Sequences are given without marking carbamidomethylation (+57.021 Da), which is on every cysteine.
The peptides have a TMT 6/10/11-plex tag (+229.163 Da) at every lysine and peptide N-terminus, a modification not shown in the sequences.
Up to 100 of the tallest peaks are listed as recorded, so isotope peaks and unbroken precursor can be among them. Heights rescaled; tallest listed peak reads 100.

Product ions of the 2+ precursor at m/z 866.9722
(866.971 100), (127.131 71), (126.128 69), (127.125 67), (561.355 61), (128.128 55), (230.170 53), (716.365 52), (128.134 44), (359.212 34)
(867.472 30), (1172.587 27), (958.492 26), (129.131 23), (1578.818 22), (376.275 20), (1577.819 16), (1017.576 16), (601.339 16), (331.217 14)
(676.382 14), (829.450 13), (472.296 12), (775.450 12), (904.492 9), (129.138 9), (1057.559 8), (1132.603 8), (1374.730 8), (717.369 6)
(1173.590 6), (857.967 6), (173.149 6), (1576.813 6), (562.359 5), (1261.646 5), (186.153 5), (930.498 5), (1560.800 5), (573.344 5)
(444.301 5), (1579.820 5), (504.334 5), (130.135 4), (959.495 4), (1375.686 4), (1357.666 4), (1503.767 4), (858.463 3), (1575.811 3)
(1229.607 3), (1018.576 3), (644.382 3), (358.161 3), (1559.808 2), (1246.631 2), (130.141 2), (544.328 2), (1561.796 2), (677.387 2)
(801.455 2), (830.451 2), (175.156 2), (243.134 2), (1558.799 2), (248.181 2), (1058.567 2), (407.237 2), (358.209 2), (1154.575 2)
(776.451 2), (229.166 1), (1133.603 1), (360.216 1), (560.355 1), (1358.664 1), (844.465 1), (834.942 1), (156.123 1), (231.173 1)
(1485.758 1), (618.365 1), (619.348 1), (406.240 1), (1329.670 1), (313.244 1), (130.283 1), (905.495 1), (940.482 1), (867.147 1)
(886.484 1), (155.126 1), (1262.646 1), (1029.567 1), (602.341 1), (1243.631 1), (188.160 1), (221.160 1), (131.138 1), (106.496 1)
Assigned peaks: y1 (376.28); y2 (504.33); y3 (561.36); y4 (676.38); y5 (775.45); y6 (904.49); y7 (1017.58); y8 (1132.60); y9 (1261.65); y10 (1374.73); b1 (359.21); b2 (472.30); b3 (601.34); b4 (716.37); b5 (829.45); b6 (958.49); b7 (1057.56); b8 (1172.59); b9 (1229.61); b10 (1357.67); y3-NH3 (544.33); y6-H2O (886.48); y9-H2O (1243.63); b6-H2O (940.48); b8-H2O (1154.58); a1 (331.22); a2 (444.30); a3 (573.34); a5 (801.46); a6 (930.50); a7 (1029.57); a10 (1329.67); parent-H2O++ (857.97); parent++ (866.97); int(LE) (243.13); int(LED) (358.16); whole tag (230.17); reporter (126.13); reporter (127.13); reporter (127.13); reporter (128.13); reporter (128.13); reporter (129.13); reporter (129.14); reporter (130.14); reporter (130.14); reporter (131.14); whole tag M+1 (231.17); b1 M+1 (360.22); y3 M+1 (562.36); b3 M+1 (602.34); y4 M+1 (677.39); b4 M+1 (717.37); y5 M+1 (776.45); b5 M+1 (830.45); parent-H2O++ M+1 (858.46); parent++ M+1 (867.47); y6 M+1 (905.50); b6 M+1 (959.50); y7 M+1 (1018.58); b7 M+1 (1058.57); y8 M+1 (1133.60); b8 M+1 (1173.59); y9 M+1 (1262.65); b10 M+1 (1358.66)
Potential peptides:
- ELEDLEVDGQK - 99%
PTMs: only the fixed ones | Formula: C69[13C]8H127N15[15N]2O27 | Calculated mass: 1731.9296 Da | Precursor error: +0.1 ppm | From protein: tRNA (cytosine(34)-C(5))-methyltransferase (Nsun2, D4A3S8) | Residues: 126-136 | Species: Rattus norvegicus | Precursor neutral mass: 1731.930 Da

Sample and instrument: Sample from Rattus norvegicus. The proteins underwent trypsin digestion. For these measurements the instrument was Q Exactive and fragmentation was done by HCD.